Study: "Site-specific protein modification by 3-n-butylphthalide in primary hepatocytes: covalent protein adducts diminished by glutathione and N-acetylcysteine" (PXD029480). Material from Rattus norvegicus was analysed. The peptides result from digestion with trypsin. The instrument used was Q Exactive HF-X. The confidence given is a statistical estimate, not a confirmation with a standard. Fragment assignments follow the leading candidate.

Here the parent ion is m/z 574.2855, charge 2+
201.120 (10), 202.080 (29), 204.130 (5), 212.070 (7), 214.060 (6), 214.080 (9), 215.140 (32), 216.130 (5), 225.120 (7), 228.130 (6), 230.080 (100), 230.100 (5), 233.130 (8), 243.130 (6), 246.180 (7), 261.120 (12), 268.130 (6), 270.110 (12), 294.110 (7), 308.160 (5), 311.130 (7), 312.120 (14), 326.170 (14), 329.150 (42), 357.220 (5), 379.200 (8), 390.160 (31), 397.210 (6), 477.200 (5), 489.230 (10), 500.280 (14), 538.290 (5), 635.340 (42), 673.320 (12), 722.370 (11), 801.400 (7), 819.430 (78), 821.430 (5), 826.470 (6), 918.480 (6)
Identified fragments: 246.180 [y(2)], 538.290 [y(4)], 635.340 [y(5)], 722.370 [y(6)], 819.430 [y(7)], 918.480 [y(8)], 230.080 [b(2)], 329.150 [b(3)], 357.220 [y(3)-H2O], 801.400 [y(7)-H2O], 212.070 [b(2)-H2O], 311.130 [b(3)-H2O], 312.120 [b(3)-NH3], 202.080 [a(2)], 477.200 [int. SPYE], 673.320 [int. PSPYEV]
Best candidate: NDVPSPYEVK
P(correct): 99%
Molecular formula: C51H78N12O18
Calculated mass: 1146.5557 Da
Error: +0.6 ppm
Share of listed intensity explained: 62%
Taxon: Rattus norvegicus
Peptide ends: one end was not made by the enzyme